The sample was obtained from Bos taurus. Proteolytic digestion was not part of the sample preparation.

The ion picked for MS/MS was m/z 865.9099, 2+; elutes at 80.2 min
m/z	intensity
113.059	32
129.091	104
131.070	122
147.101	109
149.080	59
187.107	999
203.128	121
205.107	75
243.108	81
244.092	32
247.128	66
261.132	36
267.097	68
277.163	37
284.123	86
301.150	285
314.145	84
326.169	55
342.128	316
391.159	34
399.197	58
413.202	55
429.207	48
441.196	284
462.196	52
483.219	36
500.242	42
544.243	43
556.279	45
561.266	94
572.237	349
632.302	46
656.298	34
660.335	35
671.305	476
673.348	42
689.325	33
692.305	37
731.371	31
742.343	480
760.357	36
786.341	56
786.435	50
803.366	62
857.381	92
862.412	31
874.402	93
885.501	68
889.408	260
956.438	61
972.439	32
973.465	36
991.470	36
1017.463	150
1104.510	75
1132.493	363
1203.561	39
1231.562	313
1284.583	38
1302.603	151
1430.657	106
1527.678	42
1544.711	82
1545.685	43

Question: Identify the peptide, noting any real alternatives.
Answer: DPEVMVAFQDVAQNPA
Reliability: 0.99

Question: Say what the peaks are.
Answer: y2 at 187.107 | int. QN at 243.108 | int. QD at 244.092 | y3-NH3 at 284.123 | y3 at 301.150 | int. AQN at 314.145 | int. PEV at 326.169 | b3 at 342.128 | int. FQD at 391.159 | a4 at 413.202 | y4 at 429.207 | b4 at 441.196 | int. AFQD at 462.196 | y5-NH3 at 483.219 | y5 at 500.242 | a5 at 544.243 | int. PEVMV at 556.279 | b5 at 572.237 | b6 at 671.305 | b7 at 742.343 | b8 at 889.408 | y9-NH3 at 972.439 | b9 at 1017.463 | b10 at 1132.493 | a11 at 1203.561 | b11 at 1231.562 | b12-H2O at 1284.583 | b12 at 1302.603 | b13 at 1430.657 | b14-NH3 at 1527.678 | b14 at 1544.711